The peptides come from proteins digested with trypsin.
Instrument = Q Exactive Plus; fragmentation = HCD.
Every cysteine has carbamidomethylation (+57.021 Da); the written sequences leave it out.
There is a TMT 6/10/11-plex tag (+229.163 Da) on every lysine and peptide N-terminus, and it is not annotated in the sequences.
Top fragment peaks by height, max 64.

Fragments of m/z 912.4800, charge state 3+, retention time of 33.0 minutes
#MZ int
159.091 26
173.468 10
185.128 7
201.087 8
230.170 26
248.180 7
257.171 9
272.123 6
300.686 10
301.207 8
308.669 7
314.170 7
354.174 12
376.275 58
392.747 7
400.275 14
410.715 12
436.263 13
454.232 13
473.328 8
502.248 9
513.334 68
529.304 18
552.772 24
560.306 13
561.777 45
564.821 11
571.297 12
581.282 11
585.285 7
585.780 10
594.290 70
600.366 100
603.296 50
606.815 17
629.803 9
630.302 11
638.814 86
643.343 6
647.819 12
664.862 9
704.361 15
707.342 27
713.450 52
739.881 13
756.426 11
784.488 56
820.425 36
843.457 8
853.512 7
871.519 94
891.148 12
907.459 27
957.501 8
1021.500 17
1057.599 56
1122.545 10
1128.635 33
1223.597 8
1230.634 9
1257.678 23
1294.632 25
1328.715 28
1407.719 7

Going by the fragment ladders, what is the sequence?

The precursor appears at m/z 912.4800 with charge 3+; its neutral mass is 2734.418 Da.

y ions read from the C-terminal end; the starting point is water plus a proton (19.018):
y1 376.275: +357.257 = K(+229.16)
y2 513.334: +137.059 = H
y3 600.366: +87.032 = S
y4 713.450: +113.084 = L/I
y5 784.488: +71.038 = A
y6 871.519: +87.031 = S
y7 1057.599: +186.080 = W
y8 1128.635: +71.036 = A
y9 1257.678: +129.043 = E
y10 1328.715: +71.037 = A
Step from the last y ion to MH+: 1406.71 = a stretch that the mass alone does not identify

b ladder (N-terminus first), start = proton (1.007):
b1 301.207: +300.200 = A with the terminal +229.16
b2 400.275: +99.068 = V
b3 560.306: +160.031 = C(+57.02)
b4 707.342: +147.036 = M(+15.99)
b5 820.425: +113.083 = L/I
b6 907.459: +87.034 = S
b7 1021.500: +114.041 = N
b8 1122.545: +101.045 = T
b9 1223.597: +101.052 = T
b10 1294.632: +71.035 = A
b11 1407.719: +113.087 = L/I

Sequence matched: AVCM(+15.99)LSNTTAIAEAWSALSHK (theoretical mass 2734.419 Da). The ladders do not distinguish L from I.

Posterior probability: 99%
Interpreted peaks: Imm-W = 159.091, internal AI = 185.128, internal AE = 201.087, intact tag = 230.170, y2++ = 257.171, internal AEA = 272.123, y3++ = 300.686, b1+ = 301.207, internal IAE = 314.170, y1+ = 376.275, y5++ = 392.747, b2+ = 400.275, y6++ = 436.263, y2+ = 513.334, y7++ = 529.304, b3+ = 560.306, y8++ = 564.821, y3+ = 600.366, b4-CH4SO+ = 643.343, y10++ = 664.862, b4+ = 707.342, y4+ = 713.450, b5-CH4SO+ = 756.426, y5+ = 784.488, b5+ = 820.425, b6-CH4SO+ = 843.457, y6-H2O+ = 853.512, y6+ = 871.519, precursor-CH4SO+++ = 891.148, b6+ = 907.459, b7-CH4SO+ = 957.501, b7+ = 1021.500, y7+ = 1057.599, b8+ = 1122.545, y8+ = 1128.635, b9+ = 1223.597, b10-CH4SO+ = 1230.634, y9+ = 1257.678, b10+ = 1294.632, y10+ = 1328.715, b11+ = 1407.719